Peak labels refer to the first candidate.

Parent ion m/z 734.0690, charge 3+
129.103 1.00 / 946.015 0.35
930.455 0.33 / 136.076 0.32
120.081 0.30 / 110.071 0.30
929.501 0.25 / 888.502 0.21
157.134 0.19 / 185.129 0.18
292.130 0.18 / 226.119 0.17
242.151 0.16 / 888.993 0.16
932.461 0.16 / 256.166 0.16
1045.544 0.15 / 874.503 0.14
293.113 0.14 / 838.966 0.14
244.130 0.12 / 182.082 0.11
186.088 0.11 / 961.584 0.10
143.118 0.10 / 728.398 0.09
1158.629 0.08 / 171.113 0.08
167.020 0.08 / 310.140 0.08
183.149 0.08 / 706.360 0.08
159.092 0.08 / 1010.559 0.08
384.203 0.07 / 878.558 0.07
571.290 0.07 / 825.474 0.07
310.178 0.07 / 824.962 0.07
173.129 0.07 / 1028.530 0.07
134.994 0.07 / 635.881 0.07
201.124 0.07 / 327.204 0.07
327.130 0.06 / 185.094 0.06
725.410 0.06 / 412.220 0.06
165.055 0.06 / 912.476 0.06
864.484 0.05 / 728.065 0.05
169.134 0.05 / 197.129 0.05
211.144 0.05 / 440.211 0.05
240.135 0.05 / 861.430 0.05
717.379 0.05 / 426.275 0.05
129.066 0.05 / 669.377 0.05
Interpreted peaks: 120.081: immonium F | 136.076: immonium Y | 182.082: y1 | 310.178: y2 | 635.881: y11(2+) | 717.379: y6-NH3 | 728.065: precursor-H2O(3+) | 728.398: precursor-NH3(3+) | 838.966: b15(2+) | 888.502: b16(2+) | 946.015: b17(2+)
Proposed sequence: PNFNRSVDGPIRLPIVDKY
Posterior probability: 90%
Calculated monoisotopic mass: 2199.1800 Da; Intensity explained: 22%; Bond coverage: 5 of 18; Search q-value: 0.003; Protein match: Eukaryotic peptide chain release factor GTP-binding subunit ERF3A (GSPT1, P15170); Taxon: Homo sapiens; Observed mass: 2199.185 Da

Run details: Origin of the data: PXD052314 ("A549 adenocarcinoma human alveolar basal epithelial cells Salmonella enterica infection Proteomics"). Species listed for the study: Escherichia coli and Homo sapiens. The study asks whether proteasome-derived peptides act as antimicrobial defense peptides and how proteasome composition changes during bacterial infection. A549 lung epithelial cells were infected with Salmonella enterica for 1 or 4 hours in triplicate and analysed by whole-cell shotgun proteomics, peptidomics of proteasome-derived peptides (MAPP) and proteasome pull-down proteomics. Sample conditions: strain: A549; material: cells. Keep in mind that nobody digested this sample with a protease before measuring it. How were the spectra acquired? On Orbitrap Exploris 480, using HCD.